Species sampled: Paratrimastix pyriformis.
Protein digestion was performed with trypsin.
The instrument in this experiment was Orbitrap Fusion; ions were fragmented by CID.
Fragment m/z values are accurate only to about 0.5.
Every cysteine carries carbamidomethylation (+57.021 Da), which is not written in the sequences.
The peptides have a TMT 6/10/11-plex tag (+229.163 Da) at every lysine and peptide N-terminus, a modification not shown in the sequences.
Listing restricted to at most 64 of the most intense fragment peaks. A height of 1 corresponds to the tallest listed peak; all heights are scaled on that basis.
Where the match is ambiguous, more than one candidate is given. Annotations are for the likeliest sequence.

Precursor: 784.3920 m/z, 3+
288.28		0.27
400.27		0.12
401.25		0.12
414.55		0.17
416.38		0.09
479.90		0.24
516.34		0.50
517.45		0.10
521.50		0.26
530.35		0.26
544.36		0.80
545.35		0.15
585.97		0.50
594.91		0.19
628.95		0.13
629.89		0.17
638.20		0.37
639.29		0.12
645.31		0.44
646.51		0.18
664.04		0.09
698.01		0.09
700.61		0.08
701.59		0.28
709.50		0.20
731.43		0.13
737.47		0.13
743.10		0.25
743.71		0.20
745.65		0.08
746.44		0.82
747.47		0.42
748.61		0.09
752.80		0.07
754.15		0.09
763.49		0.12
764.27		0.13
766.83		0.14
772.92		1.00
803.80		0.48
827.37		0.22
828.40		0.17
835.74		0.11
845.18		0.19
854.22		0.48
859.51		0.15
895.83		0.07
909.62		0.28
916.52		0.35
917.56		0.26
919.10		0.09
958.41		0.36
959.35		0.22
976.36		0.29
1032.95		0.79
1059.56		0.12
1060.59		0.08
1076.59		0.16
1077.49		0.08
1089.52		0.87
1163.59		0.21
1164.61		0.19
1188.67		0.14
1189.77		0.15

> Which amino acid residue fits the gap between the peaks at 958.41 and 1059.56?
The gap equals 101.15 and corresponds to threonine (T), which has a residue mass of 101.05.

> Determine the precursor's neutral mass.
Evaluating 3 × (m/z − 1.00728) gives 2350.154 Da.

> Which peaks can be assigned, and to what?
288.28 [y2] | 401.25 [y3] | 416.38 [b2] | 516.34 [y4] | 517.45 [y4 isotope] | 544.36 [b3] | 545.35 [b3 isotope] | 638.20 [b9 2+] | 645.31 [y5] | 709.50 [b10-H2O 2+] | 746.44 [y6] | 747.47 [y6 isotope] | 803.80 [b12 2+] | 854.22 [b13 2+] | 859.51 [y7] | 909.62 [b14-H2O 2+] | 916.52 [y8] | 958.41 [b6] | 959.35 [b6 isotope] | 1032.95 [b16 2+] | 1059.56 [b7] | 1060.59 [b7 isotope] | 1076.59 [y9] | 1077.49 [y9 isotope] | 1089.52 [b17 2+] | 1163.59 [y10] | 1164.61 [y10 isotope] | 1188.67 [b8]

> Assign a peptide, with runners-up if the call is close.
SVQPWMTESCGLTEDILR, 99%

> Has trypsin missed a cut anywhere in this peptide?
The peptide contains none.